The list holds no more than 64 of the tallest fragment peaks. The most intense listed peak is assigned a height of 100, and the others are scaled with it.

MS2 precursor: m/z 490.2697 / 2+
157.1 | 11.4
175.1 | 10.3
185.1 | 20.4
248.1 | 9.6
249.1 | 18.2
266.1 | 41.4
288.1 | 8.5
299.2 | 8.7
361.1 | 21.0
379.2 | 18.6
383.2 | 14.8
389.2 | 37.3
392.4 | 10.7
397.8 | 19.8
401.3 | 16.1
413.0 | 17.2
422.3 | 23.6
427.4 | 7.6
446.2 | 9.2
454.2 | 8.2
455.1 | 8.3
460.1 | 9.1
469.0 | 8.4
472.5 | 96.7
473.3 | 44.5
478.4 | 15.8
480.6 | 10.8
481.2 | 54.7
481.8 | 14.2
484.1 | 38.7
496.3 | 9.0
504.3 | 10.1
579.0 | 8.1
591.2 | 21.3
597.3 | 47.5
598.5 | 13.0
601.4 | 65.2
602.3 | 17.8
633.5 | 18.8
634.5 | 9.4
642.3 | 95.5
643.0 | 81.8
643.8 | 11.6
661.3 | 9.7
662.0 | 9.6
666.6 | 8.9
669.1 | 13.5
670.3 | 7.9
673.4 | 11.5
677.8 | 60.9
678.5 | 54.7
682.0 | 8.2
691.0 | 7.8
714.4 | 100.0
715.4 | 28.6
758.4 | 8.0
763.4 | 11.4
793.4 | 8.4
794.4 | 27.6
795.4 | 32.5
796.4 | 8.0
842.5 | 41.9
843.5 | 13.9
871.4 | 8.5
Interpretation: HQIPDTIR [99%]
Modifications: none | Theoretical neutral mass: 978.5247 Da | Precursor error: +0.2 ppm | Intensity explained: 35% | Protein match: Guanine deaminase (guaD, P76641) | Protein positions: 58-65 | Residues the ladder does not order: none
Annotation:
y1+ 175.1
y2+ 288.1
y3+ 389.2
y4+ 504.3
y5+ 601.4
y6+ 714.4
y7+ 842.5
b2+ 266.1
b3+ 379.2
b5+ 591.2
y1-H2O+ 157.1
b2-H2O+ 248.1
b2-NH3+ 249.1
b3-H2O+ 361.1
parent-H2O++ 481.2
y5+ iso1 602.3
y6+ iso1 715.4
y7+ iso1 843.5

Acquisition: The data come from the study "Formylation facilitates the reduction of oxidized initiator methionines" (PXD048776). The biological material was derived from Escherichia coli. Sample conditions: method: C18 nanoLC, Orbitrap Fusion Lumos, positive mode, DDA CID. Proteolysis was carried out with trypsin. Fragmentation used: CID. Expect fragment mass errors of up to 0.5 m/z.